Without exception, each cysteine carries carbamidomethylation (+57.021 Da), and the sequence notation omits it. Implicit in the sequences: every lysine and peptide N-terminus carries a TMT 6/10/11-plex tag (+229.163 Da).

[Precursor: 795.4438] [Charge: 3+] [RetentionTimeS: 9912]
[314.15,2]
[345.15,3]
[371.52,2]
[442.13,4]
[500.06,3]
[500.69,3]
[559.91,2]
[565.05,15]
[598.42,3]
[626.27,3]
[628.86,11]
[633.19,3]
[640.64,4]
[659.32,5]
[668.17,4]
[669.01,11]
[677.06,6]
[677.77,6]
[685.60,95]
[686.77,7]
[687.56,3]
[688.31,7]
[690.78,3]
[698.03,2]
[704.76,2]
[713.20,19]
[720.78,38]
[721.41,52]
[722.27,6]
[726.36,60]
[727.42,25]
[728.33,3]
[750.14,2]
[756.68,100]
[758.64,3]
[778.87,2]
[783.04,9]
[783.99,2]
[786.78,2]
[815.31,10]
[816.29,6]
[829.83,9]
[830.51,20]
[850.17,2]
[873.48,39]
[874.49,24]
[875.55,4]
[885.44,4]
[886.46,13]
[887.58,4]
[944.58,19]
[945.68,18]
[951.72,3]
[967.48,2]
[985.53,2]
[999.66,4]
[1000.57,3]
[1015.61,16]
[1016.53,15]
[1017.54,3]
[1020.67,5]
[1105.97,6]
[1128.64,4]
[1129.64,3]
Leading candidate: SNEVGVALEQLAAFPAAAAGLR [very high, 99%]
Mods: only the fixed ones
Molecular formula: C103[13C]4H175N28[15N]O32
Calculated monoisotopic mass: 2383.3062 Da
Explained intensity: 66%
Bond coverage: 11 of 21
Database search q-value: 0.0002
Measured neutral mass: 2383.310 Da
Residues whose order the peaks leave open: S1-V4, G5-V6, P15-A19, G20-R22
Explained peaks: 756.68 is b13++ | 685.60 is b11++ | 726.36 is y8 | 873.48 is y9 | 720.78 is b12++ | 727.42 is y8 13C | 874.49 is y9 13C | 944.58 is y10 | 1015.61 is y11 | 565.05 is y12++ | 886.46 is b7 | 628.86 is y13++ | 815.31 is b6 | 829.83 is b14++ | 816.29 is b6 13C | 1020.67 is b19++ | 659.32 is b4 | 999.66 is b8 | 887.58 is b7 13C | 345.15 is y3 | 1000.57 is b8 13C | 750.14 is y15++

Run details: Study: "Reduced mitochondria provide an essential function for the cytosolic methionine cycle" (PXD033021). Species: Paratrimastix pyriformis. Sample conditions: material: cells; tmt channels: differential centrifugation subcellular fractions (LOPIT). Digestion enzyme: trypsin. Data were collected with CID fragmentation on Orbitrap Fusion. Fragment m/z values are accurate only to about 0.5.